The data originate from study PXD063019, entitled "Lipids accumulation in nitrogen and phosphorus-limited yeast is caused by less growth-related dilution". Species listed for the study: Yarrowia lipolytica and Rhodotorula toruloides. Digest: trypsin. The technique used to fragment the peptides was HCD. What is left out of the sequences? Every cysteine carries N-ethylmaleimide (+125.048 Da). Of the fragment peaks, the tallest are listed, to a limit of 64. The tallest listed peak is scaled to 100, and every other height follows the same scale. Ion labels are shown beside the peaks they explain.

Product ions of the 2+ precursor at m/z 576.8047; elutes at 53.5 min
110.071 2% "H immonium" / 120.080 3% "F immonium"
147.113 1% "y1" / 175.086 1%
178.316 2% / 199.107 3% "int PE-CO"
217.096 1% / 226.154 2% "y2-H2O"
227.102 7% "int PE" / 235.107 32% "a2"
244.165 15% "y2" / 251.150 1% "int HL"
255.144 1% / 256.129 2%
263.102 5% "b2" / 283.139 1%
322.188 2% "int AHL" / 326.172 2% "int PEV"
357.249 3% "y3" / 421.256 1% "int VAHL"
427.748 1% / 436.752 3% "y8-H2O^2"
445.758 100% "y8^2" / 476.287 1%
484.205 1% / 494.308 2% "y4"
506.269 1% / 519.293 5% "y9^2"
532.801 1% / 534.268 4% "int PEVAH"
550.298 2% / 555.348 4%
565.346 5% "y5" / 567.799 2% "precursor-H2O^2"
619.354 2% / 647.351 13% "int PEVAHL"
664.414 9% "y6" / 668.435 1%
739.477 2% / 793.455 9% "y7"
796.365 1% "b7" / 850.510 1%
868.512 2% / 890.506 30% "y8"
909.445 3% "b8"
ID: DFPEVAHLPK
P(correct): 99%
Also possible: -
PTMs: none | Formula: C54H81N13O15 | Calculated mass: 1151.5975 Da | Matched intensity: 90% | Bonds covered: 9 of 9 | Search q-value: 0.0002 | Source protein: Modifier of rudimentary (Mod(R)) protein-domain containing protein (FGENESH: predicted gene_1.737, A0A0K3CCI7) | Location: 18-27 | Taxon: Rhodotorula toruloides